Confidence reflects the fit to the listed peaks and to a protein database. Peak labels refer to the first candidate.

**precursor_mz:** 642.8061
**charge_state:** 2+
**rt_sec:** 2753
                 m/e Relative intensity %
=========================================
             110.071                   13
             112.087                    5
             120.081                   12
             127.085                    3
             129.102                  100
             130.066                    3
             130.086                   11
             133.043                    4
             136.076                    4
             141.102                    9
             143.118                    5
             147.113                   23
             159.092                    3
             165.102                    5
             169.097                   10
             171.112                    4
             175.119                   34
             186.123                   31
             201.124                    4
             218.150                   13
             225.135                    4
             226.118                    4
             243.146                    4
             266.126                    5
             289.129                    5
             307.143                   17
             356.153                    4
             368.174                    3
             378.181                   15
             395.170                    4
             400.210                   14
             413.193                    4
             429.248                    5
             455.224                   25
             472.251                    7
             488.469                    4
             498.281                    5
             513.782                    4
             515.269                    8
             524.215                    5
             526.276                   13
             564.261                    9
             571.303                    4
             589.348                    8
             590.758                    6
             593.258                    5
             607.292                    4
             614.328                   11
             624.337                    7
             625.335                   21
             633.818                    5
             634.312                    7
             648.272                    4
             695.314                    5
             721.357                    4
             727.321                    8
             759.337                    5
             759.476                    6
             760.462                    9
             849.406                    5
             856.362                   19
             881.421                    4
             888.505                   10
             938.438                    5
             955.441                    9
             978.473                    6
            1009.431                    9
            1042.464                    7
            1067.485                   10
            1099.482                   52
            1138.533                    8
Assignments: 147.11 y1 +K, 307.14 y2 +C(cam), 378.18 y3 +A, 564.26 y4 +W, 727.32 y5 +Y, 856.36 y6 +E, 955.44 y7 +V, 1042.46 y8 +S, 1099.48 y9 +G, 186.12 b2 +GK, 243.15 b3 +G, 429.25 b5 +SV, 721.36 b7 +EY, 978.47 b9 +WA, 129.10 y1-18, 130.09 y1-17, 169.10 b2-17, 225.14 b3-18, 226.12 b3-17, 133.04 imm C(cam), 136.08 imm Y, 159.09 imm W
Proposed sequence: GKGSVEYWAC(cam)K (confidence 0.99)
Explained intensity: 48%
Bond coverage: 9 of 10
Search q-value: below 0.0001
Precursor neutral mass: 1283.598 Da

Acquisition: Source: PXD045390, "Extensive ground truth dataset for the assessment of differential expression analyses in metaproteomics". Proteins were proteolysed with trypsin. MS instrument: Orbitrap Exploris 480 | fragmentation: HCD.